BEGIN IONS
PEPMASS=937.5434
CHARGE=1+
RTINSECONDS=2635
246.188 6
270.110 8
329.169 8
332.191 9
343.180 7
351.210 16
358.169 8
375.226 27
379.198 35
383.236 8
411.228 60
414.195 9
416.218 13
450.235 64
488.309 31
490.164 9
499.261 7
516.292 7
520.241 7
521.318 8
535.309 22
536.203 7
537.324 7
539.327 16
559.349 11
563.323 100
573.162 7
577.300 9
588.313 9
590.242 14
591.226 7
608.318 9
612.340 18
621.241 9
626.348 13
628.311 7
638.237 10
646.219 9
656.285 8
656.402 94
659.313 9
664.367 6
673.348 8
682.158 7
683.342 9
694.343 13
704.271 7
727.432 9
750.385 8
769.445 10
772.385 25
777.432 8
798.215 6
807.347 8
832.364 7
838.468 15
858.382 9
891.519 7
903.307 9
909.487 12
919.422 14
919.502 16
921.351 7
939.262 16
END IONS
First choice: [Gln->pyro-Glu]-QVAPAIEKV
Match confidence: 0.99
Modified residues: cyclisation to pyroglutamate on the N-terminus
Elemental formula: C43H72N10O13
Calculated monoisotopic mass: 936.5280 Da
Precursor mass error: +8.6 ppm
Backbone bonds with an ion: 6 of 8
Protein match: Microtubule cross-linking factor 1 (MTCL1, Q9Y4B5)
Residues: 1688-1696
Observed mass: 936.536 Da
Assignments: b6 563.323; y6 656.402; b5 450.235; internal PAIE 411.228; b4 379.198; y4 488.309; y3 375.226; a4 351.210; internal PAIEK 539.327; y5 559.349; y7 727.432; y2 246.188

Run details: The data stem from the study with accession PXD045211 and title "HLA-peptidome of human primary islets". This sample is of Homo sapiens origin. No protease digestion was performed before the peptides were measured. MS used: timsTOF SCP.